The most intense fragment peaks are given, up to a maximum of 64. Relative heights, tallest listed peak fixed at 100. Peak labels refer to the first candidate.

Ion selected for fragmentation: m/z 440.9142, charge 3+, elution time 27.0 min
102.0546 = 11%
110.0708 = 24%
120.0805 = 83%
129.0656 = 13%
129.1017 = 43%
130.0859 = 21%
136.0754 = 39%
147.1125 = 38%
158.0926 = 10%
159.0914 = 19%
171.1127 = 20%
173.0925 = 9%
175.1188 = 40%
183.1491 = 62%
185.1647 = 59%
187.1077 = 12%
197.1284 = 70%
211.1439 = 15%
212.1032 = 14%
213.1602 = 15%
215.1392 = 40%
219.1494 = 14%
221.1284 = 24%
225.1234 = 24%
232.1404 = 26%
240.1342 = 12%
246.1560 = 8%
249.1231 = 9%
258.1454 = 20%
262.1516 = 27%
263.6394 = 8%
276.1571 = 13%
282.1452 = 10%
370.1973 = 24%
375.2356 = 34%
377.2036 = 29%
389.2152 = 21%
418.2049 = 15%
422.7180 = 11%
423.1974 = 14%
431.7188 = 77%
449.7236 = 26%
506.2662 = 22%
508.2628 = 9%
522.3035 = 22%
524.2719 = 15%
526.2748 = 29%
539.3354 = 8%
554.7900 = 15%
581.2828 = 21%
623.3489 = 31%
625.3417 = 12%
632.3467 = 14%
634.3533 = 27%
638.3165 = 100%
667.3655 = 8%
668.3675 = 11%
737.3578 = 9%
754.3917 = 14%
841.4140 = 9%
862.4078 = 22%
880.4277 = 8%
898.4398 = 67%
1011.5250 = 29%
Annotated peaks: immonium E = 102.05, immonium H = 110.07, y_1-H2O = 129.10, y_1-NH3 = 130.09, y_1 = 147.11, a_2 = 185.16, b_2 = 213.16, y_2-NH3 = 258.15, y_5²⁺ = 263.64, y_11³⁺ = 370.20, y_4 = 389.22, int(EVHG) = 423.20, y_9²⁺ = 449.72, y_10²⁺ = 506.27, y_5 = 526.27, y_11²⁺ = 554.79, y_6 = 625.34, y_7-NH3 = 737.36, y_7 = 754.39, y_8 = 841.41, y_9-H2O = 880.43, y_9 = 898.44, y_10 = 1011.53
Peptide matches:
- VLPLGSEVHGGQK (99%)
Elemental formula: C58H97N17O18 | Calculated monoisotopic mass: 1319.7197 Da | Precursor mass error: +0.8 ppm | Explained intensity: 33% | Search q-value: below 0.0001 | Protein's organism: Toxoplasma gondii

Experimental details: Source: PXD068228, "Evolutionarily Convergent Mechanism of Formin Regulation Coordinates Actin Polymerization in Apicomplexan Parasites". The analysed material came from Toxoplasma gondii ME49. The sample: strain: ME49; extract: in-gel tryptic digest. enzyme=trypsin. Source instrument: Orbitrap Eclipse.